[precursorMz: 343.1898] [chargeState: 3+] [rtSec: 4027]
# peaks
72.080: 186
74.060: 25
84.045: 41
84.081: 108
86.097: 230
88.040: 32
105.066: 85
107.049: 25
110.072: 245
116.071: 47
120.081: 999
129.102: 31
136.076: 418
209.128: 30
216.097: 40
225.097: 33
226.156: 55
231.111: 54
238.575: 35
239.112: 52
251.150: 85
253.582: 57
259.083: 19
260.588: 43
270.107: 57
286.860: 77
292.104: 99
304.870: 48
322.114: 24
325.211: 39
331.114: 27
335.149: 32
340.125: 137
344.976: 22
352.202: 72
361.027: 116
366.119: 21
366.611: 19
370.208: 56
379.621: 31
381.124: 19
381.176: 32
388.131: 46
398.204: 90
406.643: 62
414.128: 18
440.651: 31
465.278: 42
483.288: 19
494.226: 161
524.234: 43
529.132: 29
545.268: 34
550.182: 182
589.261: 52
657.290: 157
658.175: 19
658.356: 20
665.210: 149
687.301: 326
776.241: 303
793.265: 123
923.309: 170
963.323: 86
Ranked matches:
#1 KPGDFIHTL (98%)
PTMs: none; Formula: C48H74N12O13; Calculated mass: 1026.5498 Da; Error: -2.2 ppm; Explained intensity: 37%; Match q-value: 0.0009; Protein's organism: Homo sapiens
What each peak is: 370.208 (y(3)); 483.288 (y(4)); 226.156 (b(2)); 398.204 (b(4)); 545.268 (b(5)); 658.356 (b(6)); 352.202 (y(3)-18); 465.278 (y(4)-18); 209.128 (b(2)-17); 105.066 (b(2)-17^2); 381.176 (b(4)-17); 270.107 (int. PGD); 74.060 (immonium T); 84.081 (immonium K-17); 86.097 (immonium L/I); 88.040 (immonium D); 110.072 (immonium H); 120.081 (immonium F)

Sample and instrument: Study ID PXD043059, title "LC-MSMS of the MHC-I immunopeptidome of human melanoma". The sample comes from Homo sapiens. Experimental condition: extract: MHC class I immunoprecipitated peptides. The analysis was done without digesting the sample with a protease. Spectra were acquired on orbitrap.